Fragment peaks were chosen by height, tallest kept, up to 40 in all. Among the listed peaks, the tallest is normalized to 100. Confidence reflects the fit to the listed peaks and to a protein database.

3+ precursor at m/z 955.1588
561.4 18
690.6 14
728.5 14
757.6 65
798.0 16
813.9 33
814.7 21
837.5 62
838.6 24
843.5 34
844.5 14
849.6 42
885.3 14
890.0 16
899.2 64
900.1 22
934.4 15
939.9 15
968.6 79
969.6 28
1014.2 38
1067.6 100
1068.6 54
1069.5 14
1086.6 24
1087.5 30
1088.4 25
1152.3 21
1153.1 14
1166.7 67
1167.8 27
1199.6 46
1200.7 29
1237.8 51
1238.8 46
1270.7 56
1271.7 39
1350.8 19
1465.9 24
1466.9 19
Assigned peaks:
561.4  y5
690.6  y6 +E
837.5  y7 +F
968.6  y8 +M
1067.6  y9 +V
1166.7  y10 +V
1237.8  y11 +A
1350.8  y12 +L
1465.9  y13 +D
728.5  b7
843.5  b8 +D
1086.6  b10 +DQ
1199.6  b11 +I
1270.7  b12 +A
757.6  b14^2 +KD
813.9  b15^2 +L
849.6  b16^2 +A
899.2  b17^2 +V
1014.2  b19^2 +VM
1087.5  b20^2 +F
890.0  y16^2 or b17-18^2
1152.3  b21^2 or y21-18^2
838.6  y7 M+1
844.5  b8 M+1
969.6  y8 M+1
1167.8  y10 M+1
1200.7  b11 M+1
1238.8  y11 M+1
1271.7  b12 M+1
1466.9  y13 M+1
Interpretation: SRVEANADDQIAKDLAVVMFETATLR
Confidence: confident
Chemical formula: C122H203N35O42S; Calculated mass: 2862.4546 Da; Error: +0.0 ppm; Cleavages seen: 14 of 25; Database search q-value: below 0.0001; Observed mass: 2862.455 Da; Order not fixed by the main ion series: S1-A7, D9-Q10, T22-R26

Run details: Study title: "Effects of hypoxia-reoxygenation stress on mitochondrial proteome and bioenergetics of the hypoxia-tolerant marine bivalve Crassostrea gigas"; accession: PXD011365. The sample was taken from Magallana gigas. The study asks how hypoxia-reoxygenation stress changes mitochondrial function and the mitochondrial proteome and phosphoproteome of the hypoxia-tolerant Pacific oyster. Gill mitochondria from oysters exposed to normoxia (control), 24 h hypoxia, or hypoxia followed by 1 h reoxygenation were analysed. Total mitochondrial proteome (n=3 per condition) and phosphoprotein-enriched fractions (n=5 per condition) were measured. Conditions of this sample: material: gill mitochondria; extract: phosphoprotein-enriched mitochondrial proteins. Digestion of the proteins employed trypsin. MS2 resolution: low (0.5 m/z tolerance).